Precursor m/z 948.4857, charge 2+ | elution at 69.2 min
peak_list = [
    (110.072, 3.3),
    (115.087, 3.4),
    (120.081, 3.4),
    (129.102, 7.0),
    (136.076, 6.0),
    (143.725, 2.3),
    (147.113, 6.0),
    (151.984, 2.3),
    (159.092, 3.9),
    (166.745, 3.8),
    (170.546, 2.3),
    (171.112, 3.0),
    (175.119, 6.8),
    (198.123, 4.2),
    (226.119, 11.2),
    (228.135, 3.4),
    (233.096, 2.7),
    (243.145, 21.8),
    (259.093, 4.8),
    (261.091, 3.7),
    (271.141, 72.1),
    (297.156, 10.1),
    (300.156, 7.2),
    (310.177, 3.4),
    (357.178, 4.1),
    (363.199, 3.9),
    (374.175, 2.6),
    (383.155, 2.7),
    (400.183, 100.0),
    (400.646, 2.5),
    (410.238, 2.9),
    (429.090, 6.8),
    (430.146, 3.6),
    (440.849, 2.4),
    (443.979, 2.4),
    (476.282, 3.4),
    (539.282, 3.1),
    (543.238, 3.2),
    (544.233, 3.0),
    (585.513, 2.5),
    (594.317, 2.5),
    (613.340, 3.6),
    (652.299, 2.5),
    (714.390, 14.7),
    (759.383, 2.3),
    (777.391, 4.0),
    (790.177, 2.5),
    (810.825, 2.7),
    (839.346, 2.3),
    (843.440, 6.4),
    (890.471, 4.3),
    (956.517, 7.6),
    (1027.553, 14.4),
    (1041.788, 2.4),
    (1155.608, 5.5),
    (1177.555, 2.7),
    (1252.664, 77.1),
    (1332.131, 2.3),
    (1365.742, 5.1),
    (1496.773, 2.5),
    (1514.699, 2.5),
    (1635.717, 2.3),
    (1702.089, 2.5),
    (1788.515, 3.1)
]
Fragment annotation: {"110.072": "H immonium", "171.112": "internal-GL", "175.119": "y1", "198.123": "internal-PQ-28", "226.119": "internal-PQ", "233.096": "internal-EM-28", "243.145": "a3", "261.091": "internal-EM", "271.141": "b3", "297.156": "internal-PQA", "300.156": "internal-GLE", "363.199": "y3", "374.175": "internal-LEM", "400.183": "b4", "410.238": "internal-LPQA", "476.282": "y4", "539.282": "internal-PQALE", "613.340": "y5", "714.390": "y6", "843.440": "y7", "956.517": "y8", "1027.553": "y9", "1155.608": "y10", "1252.664": "y11", "1365.742": "y12"}
Best hit: (carb)-GGLEMLPQALETHLTSR
Probability: 99%
Share of listed intensity explained: 76%
Backbone bonds with an ion: 13 of 16
Source protein: Protoporphyrinogen oxidase (PPOX, P50336)
Protein positions: 231-247
Order taken from the database: G1-L3, T15-S16

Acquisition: The biological material was derived from Homo sapiens. Experimental condition: clinical group: histologically normal; time: adult; material: CD4+ T cells; extract: basic reversed-phase peptide fractionation; method: basic reversed-phase fractionation, LTQ Orbitrap Velos; fraction: 16. The protease used was trypsin. Fragmentation by HCD.